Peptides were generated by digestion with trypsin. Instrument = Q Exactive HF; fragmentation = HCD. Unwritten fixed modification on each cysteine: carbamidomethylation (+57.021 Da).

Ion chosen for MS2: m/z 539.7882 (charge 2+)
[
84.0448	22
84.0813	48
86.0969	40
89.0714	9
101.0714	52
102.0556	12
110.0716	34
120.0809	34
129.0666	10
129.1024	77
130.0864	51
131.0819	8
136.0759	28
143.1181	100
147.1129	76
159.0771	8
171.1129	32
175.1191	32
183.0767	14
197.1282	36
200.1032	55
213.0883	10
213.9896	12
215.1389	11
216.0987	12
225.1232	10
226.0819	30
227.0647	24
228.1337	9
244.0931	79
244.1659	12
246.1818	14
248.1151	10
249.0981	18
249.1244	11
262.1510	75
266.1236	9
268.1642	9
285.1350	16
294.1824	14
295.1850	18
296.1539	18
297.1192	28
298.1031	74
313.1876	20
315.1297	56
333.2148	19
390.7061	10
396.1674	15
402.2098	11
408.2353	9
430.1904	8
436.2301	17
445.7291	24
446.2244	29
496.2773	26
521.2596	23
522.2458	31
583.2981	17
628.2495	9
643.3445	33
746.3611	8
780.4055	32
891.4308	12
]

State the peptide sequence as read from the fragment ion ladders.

Precursor: m/z 539.7882; charge: 2+; neutral mass: 1077.562 Da.

y series, C-terminal residue first, counted from water plus a proton (19.018):
y1 147.1129: +128.0951 = K
y2 246.1818: +99.0689 = V
y3 333.2148: +87.0330 = S
y4 496.2773: +163.0625 = Y
y5 643.3445: +147.0672 = F
y6 780.4055: +137.0610 = H
Gap from the last y ion to MH+: 298.16 = a gap, not read here

b ions in order from the N-terminus, measured from a proton (1.007):
b2 171.1129: +170.1056 = a gap that could be A + V, or G + L/I
b4 436.2301: +265.1172 = a gap that could be H + Q
b5 583.2981: +147.0680 = F
b6 746.3611: +163.0630 = Y
Subtracting water and the last b ion from MH+: 314.20 = a gap, not read here

Given the precursor mass, the b ion at 171.1129 and the y ion at 780.4055 break bonds that are 128.06 apart: Q

Sequence with mass gaps: [170.1056]QHFYSVK.

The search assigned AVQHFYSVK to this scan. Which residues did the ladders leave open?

170.1056: AV, 170.106 by calculation
Its calculated mass is 1077.561 Da, and the precursor gives 1077.562.

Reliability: high, 99%
Fragment ions:
143.1181,a2
129.1024,y1-H2O
147.1129,y1
101.0714,imm Q
130.0864,y1-NH3
84.0813,imm K-NH3
120.0809,imm F
110.0716,imm H
643.3445,y5
171.1129,b2
780.4055,y6
446.2244,y7-NH3++
136.0759,imm Y
496.2773,y4
445.7291,y7-H2O++
84.0448,imm Q-NH3
333.2148,y3
583.2981,b5
436.2301,b4
246.1818,y2
891.4308,y7-NH3
390.7061,y6++
408.2353,a4
746.3611,b6